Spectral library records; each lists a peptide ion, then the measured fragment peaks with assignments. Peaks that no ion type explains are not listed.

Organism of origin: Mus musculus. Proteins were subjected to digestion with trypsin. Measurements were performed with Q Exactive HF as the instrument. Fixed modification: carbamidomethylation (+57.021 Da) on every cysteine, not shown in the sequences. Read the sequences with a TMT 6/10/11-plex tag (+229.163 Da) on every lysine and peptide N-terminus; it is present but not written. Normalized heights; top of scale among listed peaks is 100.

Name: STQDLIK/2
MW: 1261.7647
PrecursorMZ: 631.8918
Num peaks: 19
101.071 5 immonium Q
230.170 100 cleaved tag
289.207 6 a1
317.202 15 b1
345.141 4 internal TQD
376.276 41 y1
390.256 4 a2
400.240 2 b2-H2O
418.250 8 b2
489.360 10 y2
518.315 3 a3
546.309 8 b3
602.445 20 y3
661.336 57 b4
717.473 5 y4
746.427 3 a5
774.419 18 b5
887.508 6 b6
946.581 4 y6
Estimated confidence: 0.90
Alternatives: STQDIIK	0.10

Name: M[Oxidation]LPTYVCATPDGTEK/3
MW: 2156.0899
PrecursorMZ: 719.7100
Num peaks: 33
102.056 6 immonium E
133.043 20 immonium C(cam)
136.076 71 immonium Y
173.092 6 internal AT
185.092 10 internal PD-CO
204.080 5 internal CA-CO
213.087 11 internal PD
230.171 100 cleaved tag
232.075 7 internal CA
270.108 5 internal PDG
333.123 9 internal CAT
376.276 54 y1
377.206 19 b1
426.292 19 b2-CH4SO
438.237 5 y6^2
462.295 7 a2
487.308 4 y2-H2O
490.290 32 b2
505.319 20 y2
624.393 17 b4-CH4SO
645.379 5 y4-H2O
663.386 43 y4
670.380 25 b4-H2O
688.391 39 b4
778.415 24 y5
787.458 17 b5-CH4SO
823.458 9 a5
833.445 5 b5-H2O
851.458 41 b5
857.459 5 y6-H2O
875.469 40 y6
886.529 13 b6-CH4SO
950.523 15 b6
Estimated confidence: 0.99

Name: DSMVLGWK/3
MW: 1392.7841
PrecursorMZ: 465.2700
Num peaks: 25
104.053 4 immonium M
143.118 1 internal LG-CO
159.092 32 immonium W
171.113 2 internal LG
216.113 8 internal GW-CO
230.170 30 cleaved tag
244.108 4 internal GW
273.168 12 y2-NH3^2
345.197 16 b1
359.249 2 y1-NH3
376.276 68 y1
404.235 17 a2
414.219 4 b2-H2O
432.230 59 b2
535.276 42 a3
545.260 7 b3-H2O
562.356 20 y2
563.271 100 b3
619.377 42 y3
634.344 21 a4
662.339 40 b4
732.462 8 y4
747.429 1 a5
775.426 3 b5
832.444 3 b6
Estimated confidence: 0.99

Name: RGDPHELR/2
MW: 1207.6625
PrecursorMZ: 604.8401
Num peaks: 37
110.072 11 immonium H
112.087 6 immonium R-NH3
157.109 3 y1-H2O
158.093 10 y1-NH3
175.119 40 y1
207.124 7 internal PH-CO
230.170 12 cleaved tag
235.119 37 internal PH
267.109 6 internal HE
271.177 4 y2-NH3
288.203 44 y2
364.162 15 internal PHE
386.272 17 b1
388.206 4 b5-NH3^2
396.720 7 b5^2
417.246 3 y3
426.266 3 b2-NH3
443.293 6 b2
452.727 2 b6-NH3^2
461.241 8 b6^2
477.245 5 internal PHEL
537.279 3 y4-NH3
540.311 3 b3-H2O
541.294 53 b3-NH3
558.321 78 b3
596.326 12 p-NH3^2
633.348 3 y5-H2O
634.331 9 y5-NH3
638.346 3 b4-NH3
651.358 100 y5
764.438 3 a5
775.406 3 b5-NH3
792.431 4 b5
823.403 2 y7
893.479 7 a6
904.447 3 b6-NH3
921.476 6 b6
Estimated confidence: 0.99

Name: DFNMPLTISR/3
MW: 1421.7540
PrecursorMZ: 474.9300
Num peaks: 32
104.053 35 immonium M
112.087 4 immonium R-NH3
120.081 32 immonium F
158.093 9 y1-NH3
175.119 27 y1
183.149 21 internal PL-CO
187.144 14 internal LT-CO
197.129 4 internal LT-H2O
201.124 4 internal IS
211.145 12 internal PL
215.139 10 internal LT
230.171 31 cleaved tag
245.125 17 y2-NH3
262.152 6 y2
294.181 8 internal PLT-H2O
312.192 12 internal PLT
345.197 46 b1
358.209 3 y3-NH3
375.235 7 y3
458.276 3 y4-H2O
459.258 4 y4-NH3
464.272 22 a2
492.266 44 b2
571.357 4 y5-H2O
578.315 36 a3
589.367 18 y5
606.310 100 b3
668.409 4 y6-H2O
669.397 4 y6-NH3
686.421 42 y6
709.355 12 a4
737.350 13 b4
Estimated confidence: 0.90

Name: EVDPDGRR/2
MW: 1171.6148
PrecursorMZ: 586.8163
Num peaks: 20
102.056 3 immonium E
112.087 10 immonium R-NH3
157.109 4 y1-H2O
158.093 10 y1-NH3
175.119 88 y1
230.170 38 cleaved tag
331.218 13 y2
359.213 29 b1
371.215 8 y3-NH3
388.242 10 y3
426.210 23 internal PDGR
430.291 5 a2
458.282 15 b2
499.759 4 b7^2
573.309 100 b3
577.810 6 p-H2O^2
582.311 30 y5-H2O
583.296 10 y5-NH3
600.322 3 y5
785.390 13 b5
Estimated confidence: 0.98